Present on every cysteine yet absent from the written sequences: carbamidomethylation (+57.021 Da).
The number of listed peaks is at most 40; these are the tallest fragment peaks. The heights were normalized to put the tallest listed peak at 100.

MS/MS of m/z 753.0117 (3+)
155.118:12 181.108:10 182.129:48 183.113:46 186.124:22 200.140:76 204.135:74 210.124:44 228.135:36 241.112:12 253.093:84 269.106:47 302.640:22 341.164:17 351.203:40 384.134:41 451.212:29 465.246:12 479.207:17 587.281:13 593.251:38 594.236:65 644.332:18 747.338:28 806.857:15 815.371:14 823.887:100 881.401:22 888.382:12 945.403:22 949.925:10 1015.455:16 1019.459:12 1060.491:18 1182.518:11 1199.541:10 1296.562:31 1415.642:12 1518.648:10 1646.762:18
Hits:
1) QVMHDPMAMRPFMGYNFGK: 99%
Modifications: none | Calculated monoisotopic mass: 2256.0101 Da | Precursor error: +1.4 ppm | Explained intensity: 77% | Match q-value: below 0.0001 | Precursor neutral mass: 2256.013 Da | Stretches of unproven order: Q1-V2, P6-R10, P11-G14, G18-K19
Fragment matches:
155.118 12 ?
181.108 10 ?
182.129 48 ?
183.113 46 ?
186.124 22 y2-H2O
200.140 76 a2
204.135 74 y2
210.124 44 b2-H2O
228.135 36 b2
241.112 12 internal-MH-CO
253.093 84 internal-HD
269.106 47 internal-MH
302.640 22 ?
341.164 17 b3-H2O
351.203 40 y3
384.134 41 internal-MHD
451.212 29 ?
465.246 12 y4
479.207 17 b4-NH3
587.281 13 internal-PMAMR
593.251 38 b5-H2O
594.236 65 b5-NH3
644.332 18 ?
747.338 28 parent-NH3+++
806.857 15 b14-NH3++
815.371 14 b14++
823.887 100 y14++
881.401 22 y15++
888.382 12 b15-NH3++
945.403 22 b16-NH3++
949.925 10 y16++
1015.455 16 y17++
1019.459 12 ?
1060.491 18 y9
1182.518 11 ?
1199.541 10 ?
1296.562 31 ?
1415.642 12 ?
1518.648 10 ?
1646.762 18 y14

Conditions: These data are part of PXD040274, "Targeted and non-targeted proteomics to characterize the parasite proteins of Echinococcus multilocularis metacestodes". Sample: Echinococcus multilocularis. Sample conditions: material: metacestode vesicle tissue; method: nanoLC C18, Q Exactive, data-dependent label-free. The digest was prepared with trypsin. The fragmentation method was HCD.